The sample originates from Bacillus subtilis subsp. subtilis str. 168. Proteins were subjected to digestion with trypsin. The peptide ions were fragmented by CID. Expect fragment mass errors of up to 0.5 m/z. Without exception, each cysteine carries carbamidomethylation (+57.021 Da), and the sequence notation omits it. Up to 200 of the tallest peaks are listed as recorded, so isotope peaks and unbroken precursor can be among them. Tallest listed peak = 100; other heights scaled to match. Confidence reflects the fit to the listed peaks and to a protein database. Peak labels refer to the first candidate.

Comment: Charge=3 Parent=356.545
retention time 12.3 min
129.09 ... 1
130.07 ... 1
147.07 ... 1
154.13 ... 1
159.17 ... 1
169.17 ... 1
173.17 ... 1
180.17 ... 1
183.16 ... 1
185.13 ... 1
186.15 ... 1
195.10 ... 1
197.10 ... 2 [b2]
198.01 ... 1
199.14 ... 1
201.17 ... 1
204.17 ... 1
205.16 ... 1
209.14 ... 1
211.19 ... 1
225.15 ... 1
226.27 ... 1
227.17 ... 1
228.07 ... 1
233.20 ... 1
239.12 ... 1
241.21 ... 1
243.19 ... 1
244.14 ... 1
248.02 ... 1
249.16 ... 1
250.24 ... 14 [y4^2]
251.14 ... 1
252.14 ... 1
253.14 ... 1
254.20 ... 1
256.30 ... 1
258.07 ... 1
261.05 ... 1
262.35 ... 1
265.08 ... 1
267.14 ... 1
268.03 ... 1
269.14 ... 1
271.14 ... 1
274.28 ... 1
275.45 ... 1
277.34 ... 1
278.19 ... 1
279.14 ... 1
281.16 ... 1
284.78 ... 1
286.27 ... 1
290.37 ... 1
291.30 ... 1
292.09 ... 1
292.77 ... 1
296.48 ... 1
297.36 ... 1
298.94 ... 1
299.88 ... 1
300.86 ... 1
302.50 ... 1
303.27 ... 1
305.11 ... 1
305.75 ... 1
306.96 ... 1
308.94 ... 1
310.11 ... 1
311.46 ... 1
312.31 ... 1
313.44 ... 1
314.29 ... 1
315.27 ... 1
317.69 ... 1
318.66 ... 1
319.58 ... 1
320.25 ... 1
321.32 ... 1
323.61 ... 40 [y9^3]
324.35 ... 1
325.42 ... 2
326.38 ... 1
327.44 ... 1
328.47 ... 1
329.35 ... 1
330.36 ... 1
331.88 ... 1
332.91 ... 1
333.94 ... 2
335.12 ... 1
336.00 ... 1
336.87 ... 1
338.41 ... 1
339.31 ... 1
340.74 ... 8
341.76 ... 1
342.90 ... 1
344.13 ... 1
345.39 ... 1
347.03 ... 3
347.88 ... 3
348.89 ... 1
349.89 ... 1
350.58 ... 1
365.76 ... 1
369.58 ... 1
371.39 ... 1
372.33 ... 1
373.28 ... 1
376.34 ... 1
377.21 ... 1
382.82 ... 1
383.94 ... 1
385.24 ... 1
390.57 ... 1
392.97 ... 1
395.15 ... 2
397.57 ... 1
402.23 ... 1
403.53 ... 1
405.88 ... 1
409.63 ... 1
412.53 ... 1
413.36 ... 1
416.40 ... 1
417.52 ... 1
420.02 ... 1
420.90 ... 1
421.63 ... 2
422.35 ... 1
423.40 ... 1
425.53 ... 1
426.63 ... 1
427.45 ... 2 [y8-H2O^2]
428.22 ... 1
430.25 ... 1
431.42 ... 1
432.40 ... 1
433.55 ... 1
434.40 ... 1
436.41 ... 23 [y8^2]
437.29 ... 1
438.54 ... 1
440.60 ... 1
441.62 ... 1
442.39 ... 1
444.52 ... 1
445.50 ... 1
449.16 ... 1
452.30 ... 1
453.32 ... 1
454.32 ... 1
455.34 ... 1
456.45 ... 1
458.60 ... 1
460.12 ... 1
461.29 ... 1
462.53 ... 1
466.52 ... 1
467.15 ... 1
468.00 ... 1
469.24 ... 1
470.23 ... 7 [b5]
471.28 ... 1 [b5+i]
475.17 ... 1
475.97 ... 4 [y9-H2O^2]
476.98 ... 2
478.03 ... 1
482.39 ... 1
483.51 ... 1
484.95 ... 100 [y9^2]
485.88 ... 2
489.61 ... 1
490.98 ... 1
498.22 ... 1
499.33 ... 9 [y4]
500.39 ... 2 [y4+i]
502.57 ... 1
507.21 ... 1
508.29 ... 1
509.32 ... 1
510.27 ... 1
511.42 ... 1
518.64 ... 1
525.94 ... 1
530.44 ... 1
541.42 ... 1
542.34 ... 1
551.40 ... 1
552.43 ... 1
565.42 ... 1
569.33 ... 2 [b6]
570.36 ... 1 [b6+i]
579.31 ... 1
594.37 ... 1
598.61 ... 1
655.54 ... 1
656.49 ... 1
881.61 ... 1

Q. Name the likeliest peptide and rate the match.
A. VPSEGVPVRK
Reliability: 99%

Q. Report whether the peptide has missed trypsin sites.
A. 1 missed, following R9.